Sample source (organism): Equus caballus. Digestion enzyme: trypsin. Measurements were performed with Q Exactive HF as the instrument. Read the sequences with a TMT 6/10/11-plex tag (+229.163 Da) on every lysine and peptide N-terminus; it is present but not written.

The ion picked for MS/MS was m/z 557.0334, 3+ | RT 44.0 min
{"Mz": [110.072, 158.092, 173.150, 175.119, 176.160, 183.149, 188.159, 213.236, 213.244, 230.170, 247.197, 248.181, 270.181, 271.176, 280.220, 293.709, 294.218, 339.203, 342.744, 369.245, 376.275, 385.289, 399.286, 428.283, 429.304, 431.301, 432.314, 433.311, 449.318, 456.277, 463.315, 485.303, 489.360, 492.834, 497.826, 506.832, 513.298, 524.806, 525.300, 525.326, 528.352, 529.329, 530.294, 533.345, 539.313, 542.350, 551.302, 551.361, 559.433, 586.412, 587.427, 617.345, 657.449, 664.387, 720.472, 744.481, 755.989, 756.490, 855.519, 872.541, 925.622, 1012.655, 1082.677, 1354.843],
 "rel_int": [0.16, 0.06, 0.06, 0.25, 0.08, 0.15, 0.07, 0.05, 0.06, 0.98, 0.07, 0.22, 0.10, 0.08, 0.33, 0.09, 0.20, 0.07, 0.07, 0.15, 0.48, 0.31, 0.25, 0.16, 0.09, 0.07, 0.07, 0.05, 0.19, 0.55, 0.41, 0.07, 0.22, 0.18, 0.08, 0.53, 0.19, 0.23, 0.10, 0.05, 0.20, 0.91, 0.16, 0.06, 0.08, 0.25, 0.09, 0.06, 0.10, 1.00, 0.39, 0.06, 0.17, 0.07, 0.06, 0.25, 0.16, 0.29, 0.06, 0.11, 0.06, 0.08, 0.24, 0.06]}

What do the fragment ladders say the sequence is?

In neutral form, the 3+ precursor at m/z 557.0334 has a mass of 1668.078 Da.

y fragments, read from the C-terminus, starting with one water and one proton (19.018):
y1 376.275: +357.257 = K(+229.16)
y2 489.360: +113.085 = L/I
y3 586.412: +97.052 = P
y4 657.449: +71.037 = A
y5 744.481: +87.032 = S
y6 872.541: +128.060 = Q
y8 1082.677: +210.136 = possibly L/I + P (order not shown)
Subtracting the last y ion from MH+: 586.41 = K(+229.16) with the terminal +229.16

Starting from a proton (1.007), the b series reads from the N-terminus:
b1 587.427: +586.420 = K(+229.16) with the terminal +229.16
b(n) 925.622: +338.195 = a stretch of undetermined residues
b(n) 1012.655: +87.033 = S

Putting the steps together: K[210.136]QSAPLK. This is not a full sequence. L is written for L/I.

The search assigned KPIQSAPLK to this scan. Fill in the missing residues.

PI weighs 210.137, for the gap of 210.136.
Its calculated mass is 1668.091 Da, and the precursor gives 1668.078.

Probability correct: 99%
Interpreted peaks:
| m/z | ion |
|---|---|
| 230.17 | tag ion |
| 293.71 | y3 2+ |
| 294.22 | b1 2+ |
| 339.20 | internal-PIQ |
| 342.74 | b2 2+ |
| 376.28 | y1 |
| 399.29 | b3 2+ |
| 463.32 | b4 2+ |
| 489.36 | y2 |
| 497.83 | b5-H2O 2+ |
| 506.83 | b5 2+ |
| 533.35 | b6-H2O 2+ |
| 542.35 | b6 2+ |
| 551.36 | parent-NH3 3+ |
| 559.43 | a1 |
| 586.41 | y3 |
| 587.43 | b1 |
| 657.45 | y4 |
| 744.48 | y5 |
| 855.52 | y6-NH3 |
| 872.54 | y6 |
| 925.62 | b4 |
| 1012.66 | b5 |
| 1082.68 | y8 |